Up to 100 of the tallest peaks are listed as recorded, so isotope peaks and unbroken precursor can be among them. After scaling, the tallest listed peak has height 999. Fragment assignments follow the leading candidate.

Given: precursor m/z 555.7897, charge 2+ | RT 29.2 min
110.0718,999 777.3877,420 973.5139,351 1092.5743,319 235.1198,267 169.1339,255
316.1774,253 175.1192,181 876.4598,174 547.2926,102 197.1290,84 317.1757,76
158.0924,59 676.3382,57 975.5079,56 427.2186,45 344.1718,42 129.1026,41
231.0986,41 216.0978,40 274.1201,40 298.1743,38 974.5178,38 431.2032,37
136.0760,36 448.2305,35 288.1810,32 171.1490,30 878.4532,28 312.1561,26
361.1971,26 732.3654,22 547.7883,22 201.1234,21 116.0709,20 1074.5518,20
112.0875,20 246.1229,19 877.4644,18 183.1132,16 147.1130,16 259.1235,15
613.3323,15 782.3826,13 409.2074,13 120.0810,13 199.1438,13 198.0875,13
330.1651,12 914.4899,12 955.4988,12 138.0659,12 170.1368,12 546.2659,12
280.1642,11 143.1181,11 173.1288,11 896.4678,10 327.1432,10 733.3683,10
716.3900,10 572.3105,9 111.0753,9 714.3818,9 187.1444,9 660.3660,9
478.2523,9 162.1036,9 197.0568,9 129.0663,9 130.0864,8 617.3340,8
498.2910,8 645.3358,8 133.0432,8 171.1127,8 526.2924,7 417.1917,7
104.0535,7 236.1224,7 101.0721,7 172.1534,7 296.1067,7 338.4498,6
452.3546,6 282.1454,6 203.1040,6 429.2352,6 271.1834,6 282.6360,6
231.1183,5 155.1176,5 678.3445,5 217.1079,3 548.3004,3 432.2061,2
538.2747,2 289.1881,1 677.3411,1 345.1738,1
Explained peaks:
y1 +R	175.12
y2 +W	361.20
y3 +S	448.23
y4 +V	547.29
y5 +E	676.34
y6 +T	777.39
y7 +V	876.46
y8 +P	973.51
b2 +HP	235.12
y1-NH3	158.09
y2-NH3	344.17
y3-NH3	431.20
y5-NH3++	330.17
y8-H2O	955.50
y8-H2O++	478.25
b2-H2O	217.11
b3-H2O	316.18
b5-H2O	546.27
b6-H2O	645.34
b7-H2O	732.37
int(PV-CO)	169.13
int(VT-CO)	173.13
int(VT-H2O)	183.11
int(PV)	197.13
int(VT)	201.12
int(TE-CO)	203.10
int(TE)	231.10
int(SW-CO)	246.12
int(SW)	274.12
int(PVT-H2O)	280.16
int(PVT)	298.17
int(PVTE)	427.22
int(VTEV)	429.24
Imm-H	110.07
Imm-R-NH3	112.09
Imm-H isotope	111.08
int(PV-CO) isotope	170.14
b2 isotope	236.12
y2-NH3 isotope	345.17
y3-NH3 isotope	432.21
y4 isotope	548.30
y5 isotope	677.34
b7-H2O isotope	733.37
y7 isotope	877.46
y8 isotope	974.52
First choice: HPVTEVSWR
Estimated confidence: 0.99
Other contenders: none
Mods: none; Error: +2.7 ppm; Bonds covered: 8 of 8; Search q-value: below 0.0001; Order not shown by the fragments: none

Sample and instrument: Digestion protease: trypsin. Data acquired on Q Exactive.